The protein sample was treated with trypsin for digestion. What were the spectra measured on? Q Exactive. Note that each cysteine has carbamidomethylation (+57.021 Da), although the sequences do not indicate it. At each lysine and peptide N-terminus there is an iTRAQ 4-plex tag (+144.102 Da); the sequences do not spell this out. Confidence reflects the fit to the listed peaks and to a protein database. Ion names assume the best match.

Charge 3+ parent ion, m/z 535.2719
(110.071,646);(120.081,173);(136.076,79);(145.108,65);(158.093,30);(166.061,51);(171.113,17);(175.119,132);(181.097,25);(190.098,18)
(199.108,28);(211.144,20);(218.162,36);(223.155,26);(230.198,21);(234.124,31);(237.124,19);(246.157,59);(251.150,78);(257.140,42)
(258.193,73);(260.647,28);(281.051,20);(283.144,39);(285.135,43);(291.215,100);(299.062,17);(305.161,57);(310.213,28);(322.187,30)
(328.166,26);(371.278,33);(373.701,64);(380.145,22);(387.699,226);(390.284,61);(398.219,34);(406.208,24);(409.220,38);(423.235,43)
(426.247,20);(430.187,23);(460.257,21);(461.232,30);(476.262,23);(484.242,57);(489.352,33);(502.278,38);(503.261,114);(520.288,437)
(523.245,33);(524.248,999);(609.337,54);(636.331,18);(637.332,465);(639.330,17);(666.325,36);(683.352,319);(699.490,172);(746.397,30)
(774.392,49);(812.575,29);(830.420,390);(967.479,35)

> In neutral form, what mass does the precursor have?
By the relation M = (m/z − 1.00728) × 3, M is 1602.794 Da.

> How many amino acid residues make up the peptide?
It has 11 residues.

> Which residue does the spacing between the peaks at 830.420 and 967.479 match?
The residue mass of histidine (H) is 137.059, which matches the gap of 137.059.

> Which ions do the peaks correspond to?
175.119 -> y1, 322.187 -> y2, 423.235 -> y3, 520.288 -> y4, 260.647 -> y4++, 683.352 -> y5, 830.420 -> y6, 967.479 -> y7, 484.242 -> y7++, 246.157 -> b1, 409.220 -> b2, 524.248 -> b3, 637.332 -> b4, 774.392 -> b5, 387.699 -> b5++, 461.232 -> b6++, 158.093 -> y1-NH3, 305.161 -> y2-NH3, 406.208 -> y3-NH3, 502.278 -> y4-H2O, 503.261 -> y4-NH3, 666.325 -> y5-NH3, 218.162 -> a1, 609.337 -> a4, 746.397 -> a5, 171.113 -> internal PT-CO, 181.097 -> internal PT-H2O, 199.108 -> internal PT, 223.155 -> internal IH-CO, 251.150 -> internal IH, 257.140 -> internal HF-CO, 285.135 -> internal HF, 398.219 -> internal IHF, 110.071 -> imm(H), 120.081 -> imm(F), 136.076 -> imm(Y), 145.108 -> whole tag

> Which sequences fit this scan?
  TYDIHFYPTFR [almost certain, 99%]